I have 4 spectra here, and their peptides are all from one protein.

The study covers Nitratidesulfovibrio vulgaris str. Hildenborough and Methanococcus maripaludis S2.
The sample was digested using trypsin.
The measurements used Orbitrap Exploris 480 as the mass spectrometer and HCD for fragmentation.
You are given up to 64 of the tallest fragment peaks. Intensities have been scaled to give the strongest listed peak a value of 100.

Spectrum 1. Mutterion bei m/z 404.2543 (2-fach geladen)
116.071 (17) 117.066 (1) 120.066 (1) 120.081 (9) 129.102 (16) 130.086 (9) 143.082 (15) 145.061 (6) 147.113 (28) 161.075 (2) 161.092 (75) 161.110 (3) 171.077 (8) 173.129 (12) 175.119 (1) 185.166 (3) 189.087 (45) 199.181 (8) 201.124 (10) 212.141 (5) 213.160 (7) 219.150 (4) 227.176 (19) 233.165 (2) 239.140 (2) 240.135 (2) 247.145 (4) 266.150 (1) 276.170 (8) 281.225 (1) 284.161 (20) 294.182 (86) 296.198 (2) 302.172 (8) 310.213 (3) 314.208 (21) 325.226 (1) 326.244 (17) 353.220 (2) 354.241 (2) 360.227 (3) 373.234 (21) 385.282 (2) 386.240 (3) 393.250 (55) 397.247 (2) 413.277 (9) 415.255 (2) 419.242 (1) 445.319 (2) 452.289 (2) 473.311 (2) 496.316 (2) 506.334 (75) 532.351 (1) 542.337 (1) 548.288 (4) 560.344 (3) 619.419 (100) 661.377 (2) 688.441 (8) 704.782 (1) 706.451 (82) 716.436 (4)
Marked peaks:
ion	m/z
y1	147.113
y2	294.182
y3	393.250
y4	506.334
y5	619.419
y5++	310.213
y6	706.451
b2	189.087
b3	302.172
b4	415.255
y1-H2O	129.102
y1-NH3	130.086
y2-H2O	276.170
y6-H2O	688.441
b2-H2O	171.077
b3-H2O	284.161
b4-H2O	397.247
b5-H2O	496.316
a2	161.092
SL-CO internal	173.129
LV-CO internal	185.166
LL-CO internal	199.181
SL internal	201.124
LV internal	213.160
VF-CO internal	219.150
LL internal	227.176
VF internal	247.145
SLL-H2O internal	296.198
SLL internal	314.208
LLV internal	326.244
LVF internal	360.227
SLLV internal	413.277
LLVF internal	473.311
imm. F	120.081
Sequence: TSLLVFK - 0.99

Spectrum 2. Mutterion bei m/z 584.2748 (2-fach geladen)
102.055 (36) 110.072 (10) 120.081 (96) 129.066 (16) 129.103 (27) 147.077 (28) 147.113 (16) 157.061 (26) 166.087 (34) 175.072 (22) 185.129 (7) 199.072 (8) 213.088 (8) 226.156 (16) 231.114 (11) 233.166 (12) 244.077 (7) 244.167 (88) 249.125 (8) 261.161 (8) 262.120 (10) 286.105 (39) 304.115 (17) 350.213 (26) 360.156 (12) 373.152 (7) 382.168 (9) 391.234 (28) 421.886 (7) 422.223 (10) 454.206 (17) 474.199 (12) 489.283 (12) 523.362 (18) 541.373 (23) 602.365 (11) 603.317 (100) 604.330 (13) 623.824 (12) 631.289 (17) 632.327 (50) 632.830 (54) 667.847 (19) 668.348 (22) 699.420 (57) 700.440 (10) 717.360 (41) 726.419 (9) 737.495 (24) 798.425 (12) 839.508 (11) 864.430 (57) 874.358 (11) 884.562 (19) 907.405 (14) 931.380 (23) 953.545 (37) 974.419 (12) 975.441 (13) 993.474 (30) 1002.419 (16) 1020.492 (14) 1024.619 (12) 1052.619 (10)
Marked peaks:
ion	m/z
y1	147.113
y2	244.167
y3	391.234
y5	603.317
y6	717.360
y7	864.430
y8	993.474
b2	175.072
b3	304.115
y1-H2O	129.103
y2-H2O	226.156
b2-H2O	157.061
b3-H2O	286.105
a2	147.077
PD internal	213.088
FN internal	262.120
PDF internal	360.156
FNPD internal	474.199
imm. E	102.055
imm. F	120.081
Sequence: SSEFNPDFPK - 0.99
Further peaks fit a co-eluting peptide: VLLREDLNVPLKEGR, charge 3, m/z 584.35; its peaks: y4 489.283, y5 602.365, y6 699.420, b6 726.419, b7 839.508, b8 953.545, b9 1052.619

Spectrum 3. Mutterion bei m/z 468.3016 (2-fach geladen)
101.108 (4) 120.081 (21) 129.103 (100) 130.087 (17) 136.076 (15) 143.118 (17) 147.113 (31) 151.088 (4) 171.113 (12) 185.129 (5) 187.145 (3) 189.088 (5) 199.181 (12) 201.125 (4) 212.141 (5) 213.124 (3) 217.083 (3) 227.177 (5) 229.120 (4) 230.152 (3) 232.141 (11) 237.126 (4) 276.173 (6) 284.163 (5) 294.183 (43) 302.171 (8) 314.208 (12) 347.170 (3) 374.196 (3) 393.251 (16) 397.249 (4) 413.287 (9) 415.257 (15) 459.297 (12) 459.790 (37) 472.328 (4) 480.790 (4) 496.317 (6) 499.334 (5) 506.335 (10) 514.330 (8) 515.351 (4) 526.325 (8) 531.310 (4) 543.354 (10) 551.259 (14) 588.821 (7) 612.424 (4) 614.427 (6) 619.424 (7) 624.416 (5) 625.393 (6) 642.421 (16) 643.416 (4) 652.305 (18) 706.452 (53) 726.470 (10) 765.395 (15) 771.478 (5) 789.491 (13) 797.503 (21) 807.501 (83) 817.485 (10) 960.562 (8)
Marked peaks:
ion	m/z
y1	147.113
y2	294.183
y3	393.251
y4	506.335
y5	619.424
y6	706.452
y7	807.501
b2	230.152
b5	543.354
b6	642.421
b7	789.491
y1-H2O	129.103
y1-NH3	130.087
y2-H2O	276.173
b2-H2O	212.141
b2-NH3	213.124
b5-NH3	526.325
b6-H2O	624.416
b6-NH3	625.393
b7-H2O	771.478
a1	101.108
a6	614.427
parent-H2O++	459.297
parent-NH3++	459.790
TS internal	189.088
LL-CO internal	199.181
SL internal	201.125
LL internal	227.177
TSL-H2O internal	284.163
TSL internal	302.171
SLL internal	314.208
TSLL internal	415.257
imm. F	120.081
Sequence: KTSLLVFK - 0.99

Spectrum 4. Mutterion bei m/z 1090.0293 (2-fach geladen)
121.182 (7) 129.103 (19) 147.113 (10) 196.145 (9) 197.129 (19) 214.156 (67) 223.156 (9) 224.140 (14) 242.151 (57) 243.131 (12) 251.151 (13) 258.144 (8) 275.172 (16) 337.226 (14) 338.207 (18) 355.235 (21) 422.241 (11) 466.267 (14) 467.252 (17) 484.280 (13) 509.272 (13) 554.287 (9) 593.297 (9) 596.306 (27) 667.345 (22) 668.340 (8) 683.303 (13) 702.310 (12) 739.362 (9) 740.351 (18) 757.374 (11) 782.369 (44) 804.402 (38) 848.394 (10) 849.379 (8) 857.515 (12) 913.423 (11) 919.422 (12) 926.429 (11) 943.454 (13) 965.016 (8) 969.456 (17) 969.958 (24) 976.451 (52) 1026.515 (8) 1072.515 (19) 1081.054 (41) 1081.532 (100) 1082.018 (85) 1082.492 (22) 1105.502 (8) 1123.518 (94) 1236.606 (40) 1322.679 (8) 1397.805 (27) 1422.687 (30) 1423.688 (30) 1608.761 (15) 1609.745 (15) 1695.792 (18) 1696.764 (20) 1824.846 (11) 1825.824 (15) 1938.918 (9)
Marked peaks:
ion	m/z
y1	147.113
y2	275.172
y3	422.241
y4	509.272
y5	596.306
y6	667.345
y7	804.402
y8	919.422
y9	976.451
y10	1123.518
y11	1236.606
y12	1422.687
y14	1608.761
y15	1695.792
y15++	848.394
y17++	969.456
b2	242.151
b3	355.235
b4	484.280
b7	757.374
b8	943.454
y1-H2O	129.103
y2-NH3	258.144
y10-H2O	1105.502
b2-H2O	224.140
b3-H2O	337.226
b3-NH3	338.207
b4-H2O	466.267
b4-NH3	467.252
b5-NH3	554.287
b7-H2O	739.362
b7-NH3	740.351
b8-NH3	926.429
a2	214.156
y17++ isotope	969.958
y12 isotope	1423.688
Sequence: QIIESGEWIFGDHASSFQK - 0.99
Further peaks fit a co-eluting peptide: HIESSEVPKSLDGLVEAIGAK, charge 2, m/z 1090.10; its peaks: b2 251.151, b6 683.303, b7 782.369, y9 857.515, y14 1397.805

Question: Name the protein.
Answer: H(2)/formate:CoB-CoM heterodisulfide,ferredoxin reductase subunit C1 (hdrC1, Q6LY39, Methanococcus maripaludis).

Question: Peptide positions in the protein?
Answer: SSEFNPDFPK (5-14), QIIESGEWIFGDHASSFQK (15-33), KTSLLVFK (116-123), TSLLVFK (117-123).

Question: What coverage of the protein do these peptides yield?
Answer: In residues: 37 of 192, or 19%.